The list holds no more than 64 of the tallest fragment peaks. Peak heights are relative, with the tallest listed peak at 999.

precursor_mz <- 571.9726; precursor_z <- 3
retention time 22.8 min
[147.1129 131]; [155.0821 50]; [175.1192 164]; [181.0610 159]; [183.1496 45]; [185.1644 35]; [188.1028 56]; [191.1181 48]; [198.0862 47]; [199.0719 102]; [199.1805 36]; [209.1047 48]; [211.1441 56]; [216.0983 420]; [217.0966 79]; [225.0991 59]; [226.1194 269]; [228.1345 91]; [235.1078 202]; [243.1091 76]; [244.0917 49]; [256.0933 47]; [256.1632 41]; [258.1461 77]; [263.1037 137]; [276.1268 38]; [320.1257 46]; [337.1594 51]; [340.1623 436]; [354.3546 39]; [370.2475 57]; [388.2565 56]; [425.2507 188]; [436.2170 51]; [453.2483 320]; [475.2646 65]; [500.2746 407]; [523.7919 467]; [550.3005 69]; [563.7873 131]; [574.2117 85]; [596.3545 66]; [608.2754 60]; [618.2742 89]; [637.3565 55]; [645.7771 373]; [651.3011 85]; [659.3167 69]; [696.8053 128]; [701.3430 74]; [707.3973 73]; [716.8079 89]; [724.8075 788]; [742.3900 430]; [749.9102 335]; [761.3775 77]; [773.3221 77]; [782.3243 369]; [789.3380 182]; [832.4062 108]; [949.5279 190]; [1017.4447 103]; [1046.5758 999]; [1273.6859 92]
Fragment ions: 1046.5758 [y9]; 523.7919 [y9 2+]; 340.1623 [internal PQN]; 216.0983 [b2]; 500.2746 [y13 3+]; 749.9102 [y13 2+]; 453.2483 [internal PQNL]; 949.5279 [y8]; 147.1129 [y1]; 199.0719 [b2-NH3]; 550.3005 [internal PQNLP]; 596.3545 [y5]; 475.2646 [y8 2+]; 370.2475 [y3-H2O]; 188.1028 [a2]; 388.2565 [y3]; 637.3565 [y11 2+]; 198.0862 [b2-H2O]
Best hit: SQPQNLPPQQAHQLK
Certainty: 99%
Modified residues: none
Matched intensity: 43%
Backbone bonds with an ion: 7 of 14
Precursor neutral mass: 1712.896 Da
Order taken from the database: S1-Q2, P3-Q4, N5-L6, P8-Q10, A11-H12, Q13-L14

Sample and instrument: The sample comes from Arabidopsis thaliana. Sample details: strain: PSB-D; material: cell suspension culture. The sample was digested using trypsin. Source instrument: Q Exactive.